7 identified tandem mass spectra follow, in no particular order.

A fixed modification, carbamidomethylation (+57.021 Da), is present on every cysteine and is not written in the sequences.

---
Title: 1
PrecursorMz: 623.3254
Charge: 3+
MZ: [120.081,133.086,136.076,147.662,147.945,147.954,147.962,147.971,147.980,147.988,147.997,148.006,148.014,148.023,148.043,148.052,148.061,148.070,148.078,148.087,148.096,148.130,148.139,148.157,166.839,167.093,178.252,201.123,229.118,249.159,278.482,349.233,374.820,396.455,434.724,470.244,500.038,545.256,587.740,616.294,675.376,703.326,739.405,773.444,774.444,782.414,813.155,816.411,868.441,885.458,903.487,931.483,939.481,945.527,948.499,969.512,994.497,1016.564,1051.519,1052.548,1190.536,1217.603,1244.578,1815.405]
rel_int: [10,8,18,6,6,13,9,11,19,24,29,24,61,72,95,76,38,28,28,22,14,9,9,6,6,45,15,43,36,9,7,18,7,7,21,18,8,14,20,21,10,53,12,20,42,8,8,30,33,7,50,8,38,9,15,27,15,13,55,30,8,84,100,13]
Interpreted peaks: 434.724 b8^2+, 470.244 b9^2+, 545.256 y5, 616.294 y6, 703.326 y7, 739.405 b7, 816.411 y8, 868.441 b8, 939.481 b9
Call: DR[+10.0083]VTSAVEALLSADSASR[+10.0083]
Estimated confidence: good, 90%
Lower-ranked matches: none close
Precursor mass error: -0.3 ppm
Matched intensity: 15%

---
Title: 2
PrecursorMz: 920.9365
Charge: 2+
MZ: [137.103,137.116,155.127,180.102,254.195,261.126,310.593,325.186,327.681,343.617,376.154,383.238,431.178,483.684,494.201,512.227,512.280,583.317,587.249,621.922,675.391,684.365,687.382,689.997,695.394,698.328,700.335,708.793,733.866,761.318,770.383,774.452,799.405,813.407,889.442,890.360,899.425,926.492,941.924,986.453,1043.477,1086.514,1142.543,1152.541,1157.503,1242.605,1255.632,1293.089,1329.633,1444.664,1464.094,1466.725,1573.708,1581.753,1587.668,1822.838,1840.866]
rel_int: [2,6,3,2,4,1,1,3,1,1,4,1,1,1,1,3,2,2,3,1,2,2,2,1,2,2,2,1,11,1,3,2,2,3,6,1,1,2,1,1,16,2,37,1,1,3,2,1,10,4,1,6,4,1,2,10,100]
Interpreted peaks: 137.116 y1-H2O, 155.127 y1, 254.195 y2, 383.238 y3, 512.227 b4, 512.280 y4, 583.317 y5, 684.365 y6, 698.328 b6, 813.407 y7, 926.492 y8, 1086.514 y9, 1157.503 b10, 1242.605 y11, 1329.633 y12, 1444.664 y13, 1573.708 y14, 1587.668 b14, 1840.866 parent
Call: K[+8.0142]MEDSVGCLETAEEVK[+8.0142]
Estimated confidence: firm, 99%
Lower-ranked matches: none close
Precursor mass error: +1.0 ppm
Matched intensity: 53%

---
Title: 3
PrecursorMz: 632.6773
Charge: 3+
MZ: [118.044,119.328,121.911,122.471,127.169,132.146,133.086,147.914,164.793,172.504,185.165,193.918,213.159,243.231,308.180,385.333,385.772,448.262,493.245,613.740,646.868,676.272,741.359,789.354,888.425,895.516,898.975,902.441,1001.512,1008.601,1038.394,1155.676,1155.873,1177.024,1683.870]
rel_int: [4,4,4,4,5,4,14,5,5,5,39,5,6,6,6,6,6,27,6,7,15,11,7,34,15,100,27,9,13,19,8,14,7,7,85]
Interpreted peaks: 185.165 a2, 213.159 b2, 448.262 y8^2+, 646.868 y11^2+, 741.359 b6, 888.425 b7, 895.516 y8, 898.975 y15^2+, 1001.512 b8, 1008.601 y9, 1155.676 y10, 1683.870 y14
Call: VLDFEHFLPMLQTVAK[+8.0142]
Estimated confidence: good, 90%
Lower-ranked matches: none close
Precursor mass error: -0.3 ppm
Matched intensity: 68%

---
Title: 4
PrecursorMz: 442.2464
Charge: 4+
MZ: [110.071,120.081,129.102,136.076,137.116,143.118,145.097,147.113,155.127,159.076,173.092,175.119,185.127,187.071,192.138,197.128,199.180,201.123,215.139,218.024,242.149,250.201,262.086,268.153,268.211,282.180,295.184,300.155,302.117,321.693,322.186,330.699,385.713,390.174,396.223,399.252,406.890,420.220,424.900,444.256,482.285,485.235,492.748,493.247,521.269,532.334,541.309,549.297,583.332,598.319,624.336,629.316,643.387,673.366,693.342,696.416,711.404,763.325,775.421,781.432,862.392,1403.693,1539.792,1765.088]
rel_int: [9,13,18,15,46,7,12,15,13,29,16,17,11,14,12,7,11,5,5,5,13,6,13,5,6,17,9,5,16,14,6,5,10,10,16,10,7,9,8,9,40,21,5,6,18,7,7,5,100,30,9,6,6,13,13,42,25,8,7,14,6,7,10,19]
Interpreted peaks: 185.127 y1, 199.180 a2, 282.180 y2, 322.186 y5-NH3^2+, 330.699 y5^2+, 396.223 y3, 532.334 y4, 629.316 y10-NH3^2+, 693.342 y11-H2O^2+, 775.421 y6, 1403.693 y11, 1539.792 y12
Call: LLK[+8.0142]EQEIEDQK[+8.0142]NPR[+10.0083]
Estimated confidence: good, 90%
Lower-ranked matches: none close
Precursor mass error: -0.9 ppm
Matched intensity: 13%

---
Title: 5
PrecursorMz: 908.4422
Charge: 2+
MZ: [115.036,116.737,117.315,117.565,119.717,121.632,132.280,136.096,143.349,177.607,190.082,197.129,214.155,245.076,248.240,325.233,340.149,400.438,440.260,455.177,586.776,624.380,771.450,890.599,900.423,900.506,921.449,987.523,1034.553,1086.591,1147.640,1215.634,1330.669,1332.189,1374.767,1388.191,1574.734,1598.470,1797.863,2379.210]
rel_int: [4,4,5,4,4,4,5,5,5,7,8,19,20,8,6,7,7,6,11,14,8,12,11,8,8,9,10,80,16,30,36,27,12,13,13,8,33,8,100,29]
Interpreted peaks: 214.155 a2, 245.076 internal DE, 325.233 y3, 340.149 b3-NH3, 440.260 y4, 455.177 b4-NH3, 624.380 y6, 771.450 y7, 987.523 y9, 1086.591 y10, 1215.634 y11, 1574.734 y14
Call: QLDDEEVSEFALDGLK[+8.0142]
Estimated confidence: firm, 99%
Lower-ranked matches: none close
Precursor mass error: +1.8 ppm
Matched intensity: 42%

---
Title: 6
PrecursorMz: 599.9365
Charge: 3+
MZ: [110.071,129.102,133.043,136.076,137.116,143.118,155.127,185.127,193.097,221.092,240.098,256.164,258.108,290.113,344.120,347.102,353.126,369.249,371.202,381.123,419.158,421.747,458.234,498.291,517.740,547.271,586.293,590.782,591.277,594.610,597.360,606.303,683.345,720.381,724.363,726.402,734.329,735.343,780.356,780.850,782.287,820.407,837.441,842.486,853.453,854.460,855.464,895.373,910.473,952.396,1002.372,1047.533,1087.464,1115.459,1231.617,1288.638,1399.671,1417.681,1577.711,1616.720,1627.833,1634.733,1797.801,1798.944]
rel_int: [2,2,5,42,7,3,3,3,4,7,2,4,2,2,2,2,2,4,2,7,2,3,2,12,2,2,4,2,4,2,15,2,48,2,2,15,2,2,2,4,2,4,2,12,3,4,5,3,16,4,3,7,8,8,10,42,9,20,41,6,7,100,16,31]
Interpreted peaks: 110.071 immonium H, 133.043 immonium C(cam), 136.076 immonium Y, 137.116 y1-H2O, 155.127 y1, 193.097 a2, 221.092 b2, 347.102 internal GCE, 353.126 a3, 371.202 y3, 381.123 b3, 458.234 y4, 586.293 y6, 683.345 y7, 780.356 y16-H2O^2+, 780.850 y16-NH3^2+, 853.453 y9, 910.473 y10, 1002.372 b10, 1047.533 y11, 1087.464 a11, 1115.459 b11, 1231.617 y13, 1288.638 y14, 1399.671 y15-H2O, 1417.681 y15, 1577.711 y16, 1616.720 y17-H2O, 1634.733 y17, 1797.801 parent
Call: YGCEGPSHGGLPGASSEK[+8.0142]
Estimated confidence: firm, 99%
Lower-ranked matches: none close
Precursor mass error: -0.1 ppm
Matched intensity: 72%

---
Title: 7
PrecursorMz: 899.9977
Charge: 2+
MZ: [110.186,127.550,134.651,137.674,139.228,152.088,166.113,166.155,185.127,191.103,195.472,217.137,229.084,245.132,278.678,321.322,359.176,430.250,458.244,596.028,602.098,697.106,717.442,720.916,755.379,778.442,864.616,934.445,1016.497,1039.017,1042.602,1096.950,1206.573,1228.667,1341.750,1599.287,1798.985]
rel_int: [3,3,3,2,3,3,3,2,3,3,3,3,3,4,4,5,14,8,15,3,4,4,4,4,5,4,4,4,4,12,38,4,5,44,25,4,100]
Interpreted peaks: 217.137 a2, 245.132 b2, 359.176 b3, 430.250 a4, 458.244 b4, 717.442 y6, 720.916 y13^2+, 1042.602 y9, 1228.667 y11, 1341.750 y12, 1798.985 parent
Call: IMNVIGEPIDER[+10.0083]GPIK[+8.0142]
Estimated confidence: good, 90%
Lower-ranked matches: none close
Precursor mass error: +1.7 ppm
Matched intensity: 72%

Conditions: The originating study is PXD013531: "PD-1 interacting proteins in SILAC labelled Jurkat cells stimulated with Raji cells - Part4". The sample was taken from Homo sapiens. The study identifies proteins that interact with PD-1 in Jurkat T cells expressing Twin-Strep-tagged PD-1 after contact with SILAC heavy-labelled Raji B cells, expressing or lacking PD-L1, that present the superantigen SEE. Cells were analysed before stimulation and after 2 min of stimulation, in three independent replicates. The proteins were cleaved with trypsin. Run on Orbitrap Fusion Lumos. Fragment peaks have been charge-reduced to 1+ wherever their charge could be determined.